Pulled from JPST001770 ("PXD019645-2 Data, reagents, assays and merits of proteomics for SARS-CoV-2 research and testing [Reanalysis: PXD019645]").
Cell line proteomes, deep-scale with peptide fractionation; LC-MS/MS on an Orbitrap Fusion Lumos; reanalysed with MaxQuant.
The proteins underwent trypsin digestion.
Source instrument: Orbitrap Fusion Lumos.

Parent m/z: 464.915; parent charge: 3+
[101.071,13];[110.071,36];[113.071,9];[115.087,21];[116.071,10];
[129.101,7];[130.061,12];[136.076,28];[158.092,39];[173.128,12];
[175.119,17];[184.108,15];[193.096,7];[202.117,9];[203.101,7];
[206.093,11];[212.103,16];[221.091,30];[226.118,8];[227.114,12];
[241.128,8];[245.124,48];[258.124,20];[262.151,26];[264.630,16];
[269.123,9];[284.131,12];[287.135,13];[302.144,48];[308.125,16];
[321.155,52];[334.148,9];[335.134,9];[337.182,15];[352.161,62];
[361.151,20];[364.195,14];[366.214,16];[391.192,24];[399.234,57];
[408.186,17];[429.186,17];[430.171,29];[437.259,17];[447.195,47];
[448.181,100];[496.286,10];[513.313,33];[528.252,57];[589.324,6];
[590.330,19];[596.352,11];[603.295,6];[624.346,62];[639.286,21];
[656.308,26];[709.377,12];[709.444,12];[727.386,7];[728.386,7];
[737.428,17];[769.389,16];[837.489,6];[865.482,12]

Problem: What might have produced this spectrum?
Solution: RLEPQLQHESR
Est. probability: 99%

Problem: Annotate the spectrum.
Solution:
mz,ion
101.071,immonium Q
110.071,immonium H
158.092,y1-NH3
175.119,y1
245.124,y2-NH3
262.151,y2
264.630,y4++
391.192,y3
399.234,b3
496.286,b4
528.252,y4
596.352,a5
624.346,b5
639.286,y5-NH3
656.308,y5
737.428,b6
769.389,y6
837.489,a7
865.482,b7

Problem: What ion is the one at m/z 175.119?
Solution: At m/z 175.119: y1, corresponding to the last residue (R), charge 1+.

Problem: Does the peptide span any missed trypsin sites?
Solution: 1, located after R1.

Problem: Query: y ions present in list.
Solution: y1, y2, y3, y4, y5 and y6.

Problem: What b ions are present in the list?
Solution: b3, b4, b5, b6 and b7.